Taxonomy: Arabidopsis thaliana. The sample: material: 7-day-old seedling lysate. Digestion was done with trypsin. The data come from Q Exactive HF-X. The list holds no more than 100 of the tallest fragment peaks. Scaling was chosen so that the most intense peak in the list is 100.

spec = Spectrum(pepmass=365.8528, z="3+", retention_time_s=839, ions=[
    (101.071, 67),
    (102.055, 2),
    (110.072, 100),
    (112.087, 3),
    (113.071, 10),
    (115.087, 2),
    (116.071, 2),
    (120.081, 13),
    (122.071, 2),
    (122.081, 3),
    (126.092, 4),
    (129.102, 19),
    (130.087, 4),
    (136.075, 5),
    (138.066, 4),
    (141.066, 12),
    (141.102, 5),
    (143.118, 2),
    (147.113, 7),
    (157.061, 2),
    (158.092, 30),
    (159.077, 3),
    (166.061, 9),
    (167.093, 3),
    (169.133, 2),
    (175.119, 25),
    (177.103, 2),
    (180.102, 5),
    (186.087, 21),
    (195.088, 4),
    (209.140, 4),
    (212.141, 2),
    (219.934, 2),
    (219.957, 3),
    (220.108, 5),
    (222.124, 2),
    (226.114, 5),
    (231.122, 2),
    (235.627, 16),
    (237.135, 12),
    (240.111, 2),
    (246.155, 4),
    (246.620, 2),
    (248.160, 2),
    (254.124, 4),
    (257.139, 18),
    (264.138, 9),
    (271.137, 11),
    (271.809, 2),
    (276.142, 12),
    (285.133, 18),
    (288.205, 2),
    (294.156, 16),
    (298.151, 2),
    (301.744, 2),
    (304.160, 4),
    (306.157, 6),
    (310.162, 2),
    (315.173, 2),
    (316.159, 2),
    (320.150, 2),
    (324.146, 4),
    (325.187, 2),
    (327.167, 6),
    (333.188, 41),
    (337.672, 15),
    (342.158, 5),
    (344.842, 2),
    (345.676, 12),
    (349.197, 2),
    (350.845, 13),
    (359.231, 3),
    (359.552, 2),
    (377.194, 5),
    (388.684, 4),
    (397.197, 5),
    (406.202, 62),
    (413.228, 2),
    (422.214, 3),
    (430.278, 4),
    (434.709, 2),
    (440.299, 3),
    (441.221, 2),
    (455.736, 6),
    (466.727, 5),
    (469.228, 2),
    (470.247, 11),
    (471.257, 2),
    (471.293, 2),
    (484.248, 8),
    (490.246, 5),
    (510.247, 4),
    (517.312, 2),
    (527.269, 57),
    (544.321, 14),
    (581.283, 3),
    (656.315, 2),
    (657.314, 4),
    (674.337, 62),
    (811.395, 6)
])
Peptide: not identified